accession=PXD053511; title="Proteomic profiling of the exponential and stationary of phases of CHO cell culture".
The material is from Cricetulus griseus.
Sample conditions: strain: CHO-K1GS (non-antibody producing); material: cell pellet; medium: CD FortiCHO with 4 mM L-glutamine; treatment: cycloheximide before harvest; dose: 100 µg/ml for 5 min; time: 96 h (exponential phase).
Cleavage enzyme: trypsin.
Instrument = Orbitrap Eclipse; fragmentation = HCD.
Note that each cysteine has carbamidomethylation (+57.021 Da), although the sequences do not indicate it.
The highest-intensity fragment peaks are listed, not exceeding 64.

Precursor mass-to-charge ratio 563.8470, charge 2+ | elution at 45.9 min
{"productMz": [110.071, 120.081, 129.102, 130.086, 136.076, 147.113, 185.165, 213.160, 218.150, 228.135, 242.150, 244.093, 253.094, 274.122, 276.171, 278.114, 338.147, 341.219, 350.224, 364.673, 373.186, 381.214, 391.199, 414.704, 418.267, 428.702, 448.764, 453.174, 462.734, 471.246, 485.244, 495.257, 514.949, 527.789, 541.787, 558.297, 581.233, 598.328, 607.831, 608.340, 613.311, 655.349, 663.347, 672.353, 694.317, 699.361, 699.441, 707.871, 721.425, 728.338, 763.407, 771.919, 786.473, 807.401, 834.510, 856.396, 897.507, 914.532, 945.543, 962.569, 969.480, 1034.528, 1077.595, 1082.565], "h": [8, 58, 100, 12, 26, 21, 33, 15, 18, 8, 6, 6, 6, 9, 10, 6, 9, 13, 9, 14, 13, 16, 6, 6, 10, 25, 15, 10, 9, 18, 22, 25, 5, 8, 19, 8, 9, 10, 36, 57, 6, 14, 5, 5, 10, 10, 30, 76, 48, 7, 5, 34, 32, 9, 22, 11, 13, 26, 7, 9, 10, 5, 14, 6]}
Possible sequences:
- VLQSPAITAVK, very strong
Modifications: none
Chemical formula: C51H91N13O15
Mass error: +3.3 ppm
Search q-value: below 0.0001
Precursor neutral mass: 1125.679 Da
Assignments: {"129.102": "y1-H2O+", "185.165": "a2+", "786.473": "y8+", "699.441": "y7+", "914.532": "y9+", "147.113": "y1+", "213.160": "b2+", "448.764": "y9-H2O++", "897.507": "y9-NH3+", "341.219": "b3+", "130.086": "y1-NH3+", "418.267": "y4+", "962.569": "b10-H2O+", "350.224": "y7++"}
Looks chimeric with: FKAEHDQLLLNYAK (3+), giving y2+ 218.150, b2+ 276.171, y3+ 381.214, y4+ 495.257, y5+ 608.340, b5+ 613.311, y6+ 721.425, b6+ 728.338, y7+ 834.510, b7+ 856.396, b8+ 969.480, y9+ 1077.595, b9+ 1082.565